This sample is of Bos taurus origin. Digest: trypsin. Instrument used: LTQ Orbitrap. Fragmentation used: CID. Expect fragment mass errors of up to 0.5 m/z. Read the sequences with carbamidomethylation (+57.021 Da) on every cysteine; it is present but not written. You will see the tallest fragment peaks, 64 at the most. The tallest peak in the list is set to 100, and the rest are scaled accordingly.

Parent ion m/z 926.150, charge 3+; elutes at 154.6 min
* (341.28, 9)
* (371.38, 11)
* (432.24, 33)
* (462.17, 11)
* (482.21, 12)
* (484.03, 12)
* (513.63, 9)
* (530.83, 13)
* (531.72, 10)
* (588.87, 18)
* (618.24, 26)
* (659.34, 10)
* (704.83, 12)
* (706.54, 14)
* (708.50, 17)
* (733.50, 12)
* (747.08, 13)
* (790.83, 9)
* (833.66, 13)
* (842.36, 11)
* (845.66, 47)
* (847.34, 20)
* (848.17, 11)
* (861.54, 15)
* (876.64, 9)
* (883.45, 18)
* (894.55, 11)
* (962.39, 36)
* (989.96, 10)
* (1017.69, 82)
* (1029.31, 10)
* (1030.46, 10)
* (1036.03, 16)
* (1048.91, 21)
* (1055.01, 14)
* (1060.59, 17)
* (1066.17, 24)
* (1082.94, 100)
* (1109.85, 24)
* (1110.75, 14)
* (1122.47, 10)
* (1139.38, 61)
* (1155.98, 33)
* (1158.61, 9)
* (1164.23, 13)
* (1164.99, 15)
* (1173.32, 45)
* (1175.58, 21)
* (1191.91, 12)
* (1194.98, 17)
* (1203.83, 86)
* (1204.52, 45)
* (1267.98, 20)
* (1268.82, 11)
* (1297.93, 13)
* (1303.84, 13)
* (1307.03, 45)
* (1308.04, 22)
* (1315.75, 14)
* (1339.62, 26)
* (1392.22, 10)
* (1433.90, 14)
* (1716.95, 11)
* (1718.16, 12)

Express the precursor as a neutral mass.
In daltons, 2775.428, from (m/z − 1.00728) × 3.

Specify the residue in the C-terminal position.
Lysine, symbol K.

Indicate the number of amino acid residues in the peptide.
Number of residues: 25.

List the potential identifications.
  ELKELLQTELSGFLDAQKDADAVDK | 99%

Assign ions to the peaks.
371.38 b(3), 432.24 y(4), 482.21 b(4)-H2O, 530.83 y(10)²⁺, 618.24 y(6), 708.50 b(6)-H2O, 733.50 y(7), 747.08 y(14)²⁺, 790.83 y(15)²⁺, 845.66 y(23)³⁺, 847.34 y(16)²⁺, 861.54 y(8), 883.45 y(24)³⁺, 894.55 b(16)²⁺, 962.39 y(18)²⁺, 1060.59 y(10), 1082.94 y(20)²⁺, 1139.38 y(21)²⁺, 1158.61 y(11)-NH3, 1164.23 b(21)-H2O²⁺, 1173.32 b(21)²⁺, 1175.58 y(11), 1203.83 y(22)²⁺, 1267.98 y(23)²⁺, 1307.03 b(24)-H2O²⁺ or b(24)-NH3²⁺, 1716.95 b(15)

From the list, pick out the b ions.
b3, b15, b16 and b21.

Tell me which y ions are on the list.
y4, y6, y7, y8, y10, y11, y14, y15, y16, y18, y20, y21, y22, y23 and y24.

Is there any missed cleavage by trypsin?
2 altogether: after K3 and K18.

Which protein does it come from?
Protein S100-A1 (S100A1, P02639), residues 33 to 57.